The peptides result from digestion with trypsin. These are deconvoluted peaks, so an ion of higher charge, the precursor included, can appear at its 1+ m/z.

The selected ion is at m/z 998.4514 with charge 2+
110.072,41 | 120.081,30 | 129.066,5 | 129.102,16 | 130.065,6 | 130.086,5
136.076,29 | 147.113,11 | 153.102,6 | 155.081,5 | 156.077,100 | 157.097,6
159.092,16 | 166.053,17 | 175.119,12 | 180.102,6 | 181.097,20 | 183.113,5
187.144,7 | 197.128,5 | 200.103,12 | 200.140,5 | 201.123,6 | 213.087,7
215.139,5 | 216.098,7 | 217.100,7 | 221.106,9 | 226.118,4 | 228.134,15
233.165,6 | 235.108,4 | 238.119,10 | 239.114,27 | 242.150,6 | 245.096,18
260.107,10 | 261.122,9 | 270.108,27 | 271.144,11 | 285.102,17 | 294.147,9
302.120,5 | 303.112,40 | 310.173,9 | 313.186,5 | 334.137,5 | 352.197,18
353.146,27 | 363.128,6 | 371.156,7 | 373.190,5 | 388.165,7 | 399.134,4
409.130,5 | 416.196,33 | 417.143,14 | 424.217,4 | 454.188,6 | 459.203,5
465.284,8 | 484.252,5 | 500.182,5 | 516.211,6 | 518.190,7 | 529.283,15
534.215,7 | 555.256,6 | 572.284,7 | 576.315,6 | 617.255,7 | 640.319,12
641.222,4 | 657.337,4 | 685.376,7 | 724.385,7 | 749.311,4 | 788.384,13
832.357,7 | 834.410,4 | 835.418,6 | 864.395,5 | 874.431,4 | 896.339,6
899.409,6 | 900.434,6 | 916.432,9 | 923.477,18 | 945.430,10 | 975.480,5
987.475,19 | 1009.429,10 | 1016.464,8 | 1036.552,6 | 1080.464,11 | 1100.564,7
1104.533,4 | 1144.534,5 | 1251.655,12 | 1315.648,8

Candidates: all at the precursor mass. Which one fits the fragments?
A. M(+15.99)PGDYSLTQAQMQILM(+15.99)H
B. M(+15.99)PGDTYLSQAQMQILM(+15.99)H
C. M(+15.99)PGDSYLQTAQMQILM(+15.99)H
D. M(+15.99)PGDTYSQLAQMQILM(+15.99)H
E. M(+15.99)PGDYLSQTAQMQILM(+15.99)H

D - M(+15.99)PGDTYSQLAQMQILM(+15.99)H. Matched b and y ions per candidate: 13 for A, 15 for B, 13 for C, 17 for D and 13 for E.

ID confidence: 99%
Identified fragments:
156.08	y1
110.07	H immonium
303.11	y2
416.20	y3
136.08	Y immonium
270.11	int PGD
353.15	b4-CH4SO
239.11	y2-CH4SO
181.10	b2-CH4SO
987.48	y8
923.48	y8-CH4SO
245.10	b2
352.20	y3-CH4SO
285.10	y2-H2O
529.28	y4
417.14	b4
788.38	y6
640.32	y5-NH3
1251.66	y11-CH4SO
1080.46	b10
1009.43	b9
945.43	b9-CH4SO
238.12	b3-CH4SO
916.43	y7
465.28	y4-CH4SO
1016.46	b10-CH4SO
1315.65	y11
724.39	y6-CH4SO
217.10	a2
617.26	b6-CH4SO
388.17	int QMQ
371.16	int PGDT
534.22	int PGDTY
1100.56	y9
518.19	b5
896.34	b8
899.41	y7-NH3
1144.53	b11-CH4SO
373.19	int MQI
302.12	b3
313.19	int QLA
459.20	int AQMQ
500.18	b5-H2O
399.13	b4-H2O
657.34	y5